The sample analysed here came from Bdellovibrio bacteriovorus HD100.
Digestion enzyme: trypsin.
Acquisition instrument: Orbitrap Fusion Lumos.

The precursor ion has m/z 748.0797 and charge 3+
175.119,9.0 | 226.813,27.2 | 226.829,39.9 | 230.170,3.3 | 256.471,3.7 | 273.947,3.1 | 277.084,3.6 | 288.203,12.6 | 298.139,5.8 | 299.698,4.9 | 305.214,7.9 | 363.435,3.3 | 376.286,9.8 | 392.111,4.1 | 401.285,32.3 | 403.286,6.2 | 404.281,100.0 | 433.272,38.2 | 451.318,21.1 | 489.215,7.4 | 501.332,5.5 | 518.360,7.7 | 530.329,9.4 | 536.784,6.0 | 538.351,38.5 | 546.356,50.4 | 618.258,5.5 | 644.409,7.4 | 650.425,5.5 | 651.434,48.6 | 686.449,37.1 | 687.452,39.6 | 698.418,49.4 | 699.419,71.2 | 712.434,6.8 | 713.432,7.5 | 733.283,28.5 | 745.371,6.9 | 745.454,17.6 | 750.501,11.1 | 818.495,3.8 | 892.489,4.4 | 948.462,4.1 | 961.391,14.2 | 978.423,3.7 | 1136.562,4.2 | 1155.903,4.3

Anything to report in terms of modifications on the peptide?
Yes, list a TMTpro tag on the N-terminus, oxidation on M5 and a TMTpro tag on K14.

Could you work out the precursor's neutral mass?
Using (m/z − 1.00728) × 3, the mass is 2241.217 Da.

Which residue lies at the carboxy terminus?
Lysine, symbol K.

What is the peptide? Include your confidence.
[TMTpro]-VPPFM[Oxidation]EDLDQVLSK[TMTpro]
Conf.: confident

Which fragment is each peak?
305.214 cleaved tag, 376.286 a1, 392.111 int M[Oxidation]ED, 404.281 b1, 451.318 y1, 489.215 int PPFM[Oxidation], 501.332 b2, 538.351 y2, 618.258 int PPFM[Oxidation]E, 651.434 y3, 733.283 int PPFM[Oxidation]ED, 745.454 b4, 750.501 y4, 892.489 b5, 1136.562 b7

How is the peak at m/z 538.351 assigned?
m/z 538.351 = y2; the last 2 residues (SK), charge 1+.

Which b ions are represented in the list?
b1, b2, b4, b5 and b7.

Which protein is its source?
Oxidoreductase (Bd2890, Q6MJ93), residues 348 to 361.